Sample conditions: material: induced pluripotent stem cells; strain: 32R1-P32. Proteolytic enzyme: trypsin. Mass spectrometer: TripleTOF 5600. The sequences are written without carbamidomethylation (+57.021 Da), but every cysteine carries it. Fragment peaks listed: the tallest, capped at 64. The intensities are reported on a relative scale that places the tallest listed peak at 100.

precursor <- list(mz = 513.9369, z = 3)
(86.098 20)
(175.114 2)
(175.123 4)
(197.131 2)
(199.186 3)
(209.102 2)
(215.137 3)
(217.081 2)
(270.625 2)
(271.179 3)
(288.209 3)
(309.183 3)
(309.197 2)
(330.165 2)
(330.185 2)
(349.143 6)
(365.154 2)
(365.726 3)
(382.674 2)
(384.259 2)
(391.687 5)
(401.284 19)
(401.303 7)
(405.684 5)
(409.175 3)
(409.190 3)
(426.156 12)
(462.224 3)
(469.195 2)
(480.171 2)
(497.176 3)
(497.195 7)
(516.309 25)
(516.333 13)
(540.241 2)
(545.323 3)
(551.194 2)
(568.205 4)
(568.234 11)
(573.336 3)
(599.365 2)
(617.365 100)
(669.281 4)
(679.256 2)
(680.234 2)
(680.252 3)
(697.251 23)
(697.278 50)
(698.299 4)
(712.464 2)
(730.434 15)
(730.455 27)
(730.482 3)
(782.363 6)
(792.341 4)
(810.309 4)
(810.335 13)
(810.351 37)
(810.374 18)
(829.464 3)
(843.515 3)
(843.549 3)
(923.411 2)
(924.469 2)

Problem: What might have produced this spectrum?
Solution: CQHAAEIITDLLR - 99%

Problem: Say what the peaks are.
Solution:
- 86.098: imm. L/I
- 209.102: int. HA
- 217.081: int. TD
- 271.179: y2-NH3
- 309.183: y5²⁺
- 330.165: int. ITD
- 349.143: b6²⁺
- 365.726: y6²⁺
- 384.259: y3-NH3
- 401.284: y3
- 405.684: b7²⁺
- 426.156: b3
- 462.224: b8²⁺
- 469.195: a4
- 480.171: b4-NH3
- 497.195: b4
- 516.309: y4
- 551.194: b5-NH3
- 568.234: b5
- 617.365: y5
- 669.281: a6
- 679.256: b6-H2O
- 680.252: b6-NH3
- 697.278: b6
- 730.455: y6
- 782.363: a7
- 792.341: b7-H2O
- 810.351: b7
- 843.515: y7

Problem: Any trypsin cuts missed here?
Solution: Missed cleavages: none.

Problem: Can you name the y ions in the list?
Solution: y3, y4, y5, y6 and y7.